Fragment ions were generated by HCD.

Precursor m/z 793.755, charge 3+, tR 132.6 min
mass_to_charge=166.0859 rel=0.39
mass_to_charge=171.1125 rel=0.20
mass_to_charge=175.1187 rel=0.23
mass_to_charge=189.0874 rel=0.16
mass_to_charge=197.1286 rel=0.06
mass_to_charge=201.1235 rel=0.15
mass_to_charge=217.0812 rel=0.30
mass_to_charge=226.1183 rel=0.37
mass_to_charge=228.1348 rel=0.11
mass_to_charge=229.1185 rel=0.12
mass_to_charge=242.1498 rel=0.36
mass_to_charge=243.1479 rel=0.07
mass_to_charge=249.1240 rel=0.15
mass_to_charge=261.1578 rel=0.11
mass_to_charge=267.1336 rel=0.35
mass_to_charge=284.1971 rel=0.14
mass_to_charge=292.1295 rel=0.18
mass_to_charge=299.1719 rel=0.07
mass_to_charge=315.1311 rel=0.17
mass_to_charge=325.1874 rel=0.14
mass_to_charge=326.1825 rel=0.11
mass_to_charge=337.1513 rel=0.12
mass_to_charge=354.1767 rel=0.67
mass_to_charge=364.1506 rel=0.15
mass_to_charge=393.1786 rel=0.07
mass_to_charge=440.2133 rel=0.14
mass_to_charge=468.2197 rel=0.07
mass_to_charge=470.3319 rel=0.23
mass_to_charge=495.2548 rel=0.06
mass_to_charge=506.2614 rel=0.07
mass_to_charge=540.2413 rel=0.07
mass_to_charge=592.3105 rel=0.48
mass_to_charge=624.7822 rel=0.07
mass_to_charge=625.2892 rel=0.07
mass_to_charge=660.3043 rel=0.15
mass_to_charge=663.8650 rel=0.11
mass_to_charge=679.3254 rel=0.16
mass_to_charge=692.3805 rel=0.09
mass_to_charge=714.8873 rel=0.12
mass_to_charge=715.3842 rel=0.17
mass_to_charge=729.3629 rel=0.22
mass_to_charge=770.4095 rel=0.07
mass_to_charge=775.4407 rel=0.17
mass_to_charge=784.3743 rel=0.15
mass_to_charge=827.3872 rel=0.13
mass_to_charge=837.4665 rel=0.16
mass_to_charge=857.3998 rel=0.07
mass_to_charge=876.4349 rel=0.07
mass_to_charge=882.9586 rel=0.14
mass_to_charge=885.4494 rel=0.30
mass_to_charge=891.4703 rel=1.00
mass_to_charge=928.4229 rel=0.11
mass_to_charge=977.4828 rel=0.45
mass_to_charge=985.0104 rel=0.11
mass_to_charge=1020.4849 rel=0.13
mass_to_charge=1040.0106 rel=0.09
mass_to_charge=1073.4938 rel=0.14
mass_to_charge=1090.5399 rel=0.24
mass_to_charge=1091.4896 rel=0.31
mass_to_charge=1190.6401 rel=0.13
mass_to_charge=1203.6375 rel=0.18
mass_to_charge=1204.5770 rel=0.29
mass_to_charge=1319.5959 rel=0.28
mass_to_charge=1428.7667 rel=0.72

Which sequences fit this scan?
GIIQGEPGAQPQLITFHPSFNK
Confidence: 99%

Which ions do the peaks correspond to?
y(2) at 261.16 | y(4) at 495.25 | y(5) at 592.31 | y(6) at 729.36 | y(7) at 876.43 | y(8) at 977.48 | y(10) at 1203.64 | y(12) at 1428.77 | y(12)++ at 714.89 | y(16)++ at 891.47 | b(2) at 171.11 | b(3) at 284.20 | y(13)-NH3++ at 770.41 | y(16)-NH3++ at 882.96 | y(19)-NH3++ at 1040.01 | internal PGA at 226.12 | internal IQG at 299.17 | internal QGE at 315.13 | internal QPQ at 354.18 | y(12)++ isotope at 715.38

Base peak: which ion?
At m/z 891.4703 the ion is y(16)++, which denotes the last 16 residues (PGAQPQLITFHPSFNK), charge 2+.

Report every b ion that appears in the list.
b2 and b3.

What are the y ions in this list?
y2, y4, y5, y6, y7, y8, y10, y12 and y16.

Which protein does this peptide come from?
Aladin (AAAS, Q9NRG9), residues 445 to 466.